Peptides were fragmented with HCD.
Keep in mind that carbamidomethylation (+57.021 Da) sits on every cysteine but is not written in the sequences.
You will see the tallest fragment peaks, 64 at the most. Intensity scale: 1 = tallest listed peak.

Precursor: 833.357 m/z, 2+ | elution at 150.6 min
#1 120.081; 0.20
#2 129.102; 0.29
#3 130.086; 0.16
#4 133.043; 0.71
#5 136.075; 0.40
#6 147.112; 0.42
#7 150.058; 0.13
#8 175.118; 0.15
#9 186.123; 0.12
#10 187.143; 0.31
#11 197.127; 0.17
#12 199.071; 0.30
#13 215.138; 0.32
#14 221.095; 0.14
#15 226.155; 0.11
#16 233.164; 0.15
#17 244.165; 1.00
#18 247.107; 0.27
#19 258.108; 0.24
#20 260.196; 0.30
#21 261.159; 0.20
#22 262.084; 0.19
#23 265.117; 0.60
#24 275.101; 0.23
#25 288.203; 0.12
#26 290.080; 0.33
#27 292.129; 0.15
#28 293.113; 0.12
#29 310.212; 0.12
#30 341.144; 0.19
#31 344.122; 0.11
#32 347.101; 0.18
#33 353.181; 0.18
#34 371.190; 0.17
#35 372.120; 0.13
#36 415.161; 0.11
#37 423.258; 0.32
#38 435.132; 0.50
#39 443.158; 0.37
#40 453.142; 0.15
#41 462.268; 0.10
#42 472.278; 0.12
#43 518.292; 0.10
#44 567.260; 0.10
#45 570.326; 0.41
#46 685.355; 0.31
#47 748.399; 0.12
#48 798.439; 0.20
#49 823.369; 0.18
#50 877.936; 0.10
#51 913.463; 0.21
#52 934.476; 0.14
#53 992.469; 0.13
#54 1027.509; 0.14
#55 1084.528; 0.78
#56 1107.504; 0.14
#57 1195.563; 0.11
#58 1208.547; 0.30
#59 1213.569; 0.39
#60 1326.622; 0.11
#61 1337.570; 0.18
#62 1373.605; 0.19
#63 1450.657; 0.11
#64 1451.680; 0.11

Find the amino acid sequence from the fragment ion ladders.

With a charge of 2+, the precursor at m/z 833.357 amounts to 1664.699 Da as a neutral molecule.

y ladder from the C-terminus, baseline water + proton = 19.018:
y1 147.112: +128.094 = K
y2 260.196: +113.084 = L/I
y3 423.258: +163.062 = Y
y4 570.326: +147.068 = F
y5 685.355: +115.029 = D
y6 798.439: +113.084 = L/I
y7 913.463: +115.024 = D
y8 1027.509: +114.046 = N
y9 1084.528: +57.019 = G
y10 1213.569: +129.041 = E
y11 1373.605: +160.036 = C(+57.02)
From the last y ion to the intact peptide (MH+): 292.10 = a gap that could be E + Y

The b ladder begins at 1.007 (a proton) and is read from the N-terminus:
b2 293.113: +292.106 = a gap that could be E + Y
b3 453.142: +160.029 = C(+57.02)

Combined: [292.106 Da]CEGNDLDFYLK. These steps give only the mass of each gap. I and L are not distinguished.

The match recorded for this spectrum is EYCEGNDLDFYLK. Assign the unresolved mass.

The gap of 292.106 is EY, calculated 292.106.
Total: 1664.703 Da calculated, 1664.699 Da from the precursor.

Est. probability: 99%
Ion assignments:
1084.53: y9
133.04: imm C(cam)
265.12: a2
435.13: b3-18
147.11: y1
570.33: y4
136.08: imm Y
1213.57: y10
290.08: internal CE
423.26: y3
685.36: y5
260.20: y2
129.10: y1-18
275.10: b2-18
913.46: y7
798.44: y6
120.08: imm F
262.08: internal CE-28
1373.61: y11
347.10: internal CEG
130.09: y1-17
453.14: b3
1027.51: y8
293.11: b2
1195.56: y10-18